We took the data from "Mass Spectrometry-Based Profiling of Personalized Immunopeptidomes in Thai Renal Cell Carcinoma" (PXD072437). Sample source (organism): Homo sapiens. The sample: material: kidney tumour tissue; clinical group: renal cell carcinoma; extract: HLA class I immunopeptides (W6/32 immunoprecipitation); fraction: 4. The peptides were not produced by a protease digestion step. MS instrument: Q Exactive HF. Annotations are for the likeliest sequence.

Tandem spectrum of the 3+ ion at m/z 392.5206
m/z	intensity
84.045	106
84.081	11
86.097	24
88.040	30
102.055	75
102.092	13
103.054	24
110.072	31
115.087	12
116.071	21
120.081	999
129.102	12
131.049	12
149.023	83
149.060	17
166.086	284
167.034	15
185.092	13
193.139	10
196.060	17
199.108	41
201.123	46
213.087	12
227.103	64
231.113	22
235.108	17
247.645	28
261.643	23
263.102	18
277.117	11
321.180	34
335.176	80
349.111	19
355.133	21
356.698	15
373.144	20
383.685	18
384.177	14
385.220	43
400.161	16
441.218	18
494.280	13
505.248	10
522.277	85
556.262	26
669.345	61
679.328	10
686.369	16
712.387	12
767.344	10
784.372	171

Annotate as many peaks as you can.
y1 +F: 166.086
b3 +DLR: 385.220
b4 +H: 522.277
b4++: 261.643
b5 +F: 669.345
b5++: 335.176
b6 +D: 784.372
b7++ +P: 441.218
y2-H2O: 277.117
b4-NH3: 505.248
b6-NH3: 767.344
b6-H2O++: 383.685
b6-NH3++: 384.177
a1: 88.040
a2: 201.123
a4: 494.280
DP-CO internal: 185.092
PE-CO internal: 199.108
DP internal: 213.087
PE internal: 227.103
FD-CO internal: 235.108
FD internal: 263.102
HFD internal: 400.161
RHFD internal: 556.262
immonium E-H2O: 84.045
immonium L/I: 86.097
immonium E: 102.055
immonium H: 110.072
immonium F: 120.081

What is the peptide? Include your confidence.
DLRHFDPEF (prob. 99%)

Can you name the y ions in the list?
y1.

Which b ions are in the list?
b3, b4, b5, b6 and b7.

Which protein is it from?
Serine/threonine-protein kinase Sgk1 (SGK1, O00141), residues 381 to 389.